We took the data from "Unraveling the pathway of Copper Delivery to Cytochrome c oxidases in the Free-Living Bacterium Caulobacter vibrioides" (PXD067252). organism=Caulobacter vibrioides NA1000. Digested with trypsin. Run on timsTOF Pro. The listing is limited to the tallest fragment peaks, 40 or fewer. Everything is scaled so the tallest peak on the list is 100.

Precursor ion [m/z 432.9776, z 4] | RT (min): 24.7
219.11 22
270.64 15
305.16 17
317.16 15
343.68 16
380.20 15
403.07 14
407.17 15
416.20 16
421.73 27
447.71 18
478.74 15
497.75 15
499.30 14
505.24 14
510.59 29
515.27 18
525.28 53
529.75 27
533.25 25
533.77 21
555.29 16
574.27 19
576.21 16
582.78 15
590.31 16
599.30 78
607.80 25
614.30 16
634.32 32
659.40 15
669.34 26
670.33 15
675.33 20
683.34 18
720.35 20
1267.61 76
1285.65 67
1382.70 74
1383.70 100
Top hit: KAFPAWADRPREER
Reliability: 0.90
Other candidates: none
Mods: none | Theoretical neutral mass: 1727.8856 Da | Intensity explained: 52% | Protein match: N-succinylglutamate 5-semialdehyde dehydrogenase 2 (astD2, Q9A7W2) | Location: 50-63 | Organism: Caulobacter vibrioides
Matched peaks:
219.11 22 ?
270.64 15 ?
305.16 17 ?
317.16 15 ?
343.68 16 y5(2+)
380.20 15 ?
403.07 14 ?
407.17 15 ?
416.20 16 ?
421.73 27 y6(2+)
447.71 18 ?
478.74 15 ?
497.75 15 ?
499.30 14 ?
505.24 14 ?
510.59 29 y12(3+)
515.27 18 ?
525.28 53 ?
529.75 27 ?
533.25 25 ?
533.77 21 ?
555.29 16 ?
574.27 19 ?
576.21 16 ?
582.78 15 ?
590.31 16 ?
599.30 78 y9-17(2+)
607.80 25 y9(2+)
614.30 16 ?
634.32 32 y10-18(2+)
659.40 15 ?
669.34 26 y5-17
670.33 15 ?
675.33 20 ?
683.34 18 y11-17(2+)
720.35 20 ?
1267.61 76 y10-18
1285.65 67 y10
1382.70 74 y11
1383.70 100 y11 13C